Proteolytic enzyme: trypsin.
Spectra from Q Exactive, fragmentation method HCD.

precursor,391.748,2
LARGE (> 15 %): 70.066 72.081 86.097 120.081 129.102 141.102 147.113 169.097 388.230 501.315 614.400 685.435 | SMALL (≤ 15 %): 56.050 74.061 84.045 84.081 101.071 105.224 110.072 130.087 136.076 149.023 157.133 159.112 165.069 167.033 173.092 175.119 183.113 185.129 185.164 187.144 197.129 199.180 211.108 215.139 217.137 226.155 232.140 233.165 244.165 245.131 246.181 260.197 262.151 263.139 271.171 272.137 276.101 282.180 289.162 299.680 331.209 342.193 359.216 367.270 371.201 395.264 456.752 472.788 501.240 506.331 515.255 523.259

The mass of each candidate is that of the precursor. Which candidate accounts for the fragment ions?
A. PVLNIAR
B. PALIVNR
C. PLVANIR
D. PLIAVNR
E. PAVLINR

PALIVNR, labeled B. Number of matched b and y ions: 3 for A, 9 for B, 2 for C, 5 for D and 5 for E.

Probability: 99%
Peak annotations: P immonium = 70.07 | V immonium = 72.08 | L/I immonium = 86.10 | a2 = 141.10 | int AL-28 = 157.13 | b2 = 169.10 | y1 = 175.12 | int AL = 185.13 | y2-17 = 272.14 | b3 = 282.18 | y2 = 289.16 | a4 = 367.27 | y3-17 = 371.20 | y3 = 388.23 | b4 = 395.26 | y4 = 501.32 | y5 = 614.40 | y6 = 685.44